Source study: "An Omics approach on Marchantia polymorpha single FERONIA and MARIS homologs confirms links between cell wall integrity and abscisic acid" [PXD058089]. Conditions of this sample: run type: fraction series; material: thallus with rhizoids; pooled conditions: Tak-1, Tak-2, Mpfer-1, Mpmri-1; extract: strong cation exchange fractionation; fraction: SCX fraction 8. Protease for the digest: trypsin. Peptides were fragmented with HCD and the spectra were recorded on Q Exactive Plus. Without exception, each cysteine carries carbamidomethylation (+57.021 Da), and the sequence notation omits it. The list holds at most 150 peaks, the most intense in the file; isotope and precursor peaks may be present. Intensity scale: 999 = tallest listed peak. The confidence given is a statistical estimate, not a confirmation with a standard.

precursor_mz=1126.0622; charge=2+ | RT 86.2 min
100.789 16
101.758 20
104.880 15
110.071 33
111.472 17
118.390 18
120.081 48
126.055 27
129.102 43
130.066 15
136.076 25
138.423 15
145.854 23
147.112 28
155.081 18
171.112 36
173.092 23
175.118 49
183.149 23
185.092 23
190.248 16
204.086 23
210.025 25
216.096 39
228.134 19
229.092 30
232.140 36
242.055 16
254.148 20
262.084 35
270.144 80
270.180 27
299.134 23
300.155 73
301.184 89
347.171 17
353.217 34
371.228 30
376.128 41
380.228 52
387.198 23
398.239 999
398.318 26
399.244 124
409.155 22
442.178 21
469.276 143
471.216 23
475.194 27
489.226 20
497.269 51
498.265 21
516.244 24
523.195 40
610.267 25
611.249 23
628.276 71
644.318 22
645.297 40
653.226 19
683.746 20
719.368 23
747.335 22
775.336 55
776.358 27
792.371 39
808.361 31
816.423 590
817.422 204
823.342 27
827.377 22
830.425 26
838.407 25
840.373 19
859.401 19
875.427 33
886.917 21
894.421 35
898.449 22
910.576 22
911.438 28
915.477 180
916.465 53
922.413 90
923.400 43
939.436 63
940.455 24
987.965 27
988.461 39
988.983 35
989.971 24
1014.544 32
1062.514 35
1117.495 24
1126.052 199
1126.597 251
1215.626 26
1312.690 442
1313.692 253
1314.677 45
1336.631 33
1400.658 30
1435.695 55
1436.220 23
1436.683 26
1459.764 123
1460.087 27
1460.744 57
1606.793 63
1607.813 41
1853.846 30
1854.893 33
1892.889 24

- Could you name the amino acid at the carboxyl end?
  K = lysine.

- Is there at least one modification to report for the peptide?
  Yes: oxidation on M6.

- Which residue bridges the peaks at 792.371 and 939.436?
  The difference is 147.065, which corresponds to phenylalanine (F), residue mass 147.068.

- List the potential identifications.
  GIVNNM[Oxidation]FFPSNVVPSYAPPGK (99%)

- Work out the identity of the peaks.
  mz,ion
120.08,Imm-F
129.10,y1-H2O
136.08,Imm-Y
147.11,y1
155.08,internal PG
171.11,b2
185.09,internal PS
229.09,internal NN
262.08,internal NM[Oxidation]
270.18,b3
299.13,internal PSN
301.18,y3
376.13,internal NNM[Oxidation]
380.23,y4-H2O
398.24,y4
399.24,y4 M+1
409.16,internal NM[Oxidation]F
442.18,internal M[Oxidation]FF
469.28,y5
475.19,internal VNNM[Oxidation]
497.27,internal PSNVV
498.27,b5
516.24,internal PSYAP
523.20,internal NNM[Oxidation]F
628.28,b6-NH3
645.30,b6
719.37,y7
775.34,b7-NH3
792.37,b7
816.42,y8
817.42,y8 M+1
898.45,y9-NH3
911.44,a8
915.48,y9
922.41,b8-NH3
939.44,b8
1014.54,y10
1215.63,y12
1312.69,y13
1313.69,y13 M+1
1336.63,b12
1435.70,b13
1459.76,y14

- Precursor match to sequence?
  The m/z calculates to 1126.0644, so the error is -2.0 ppm.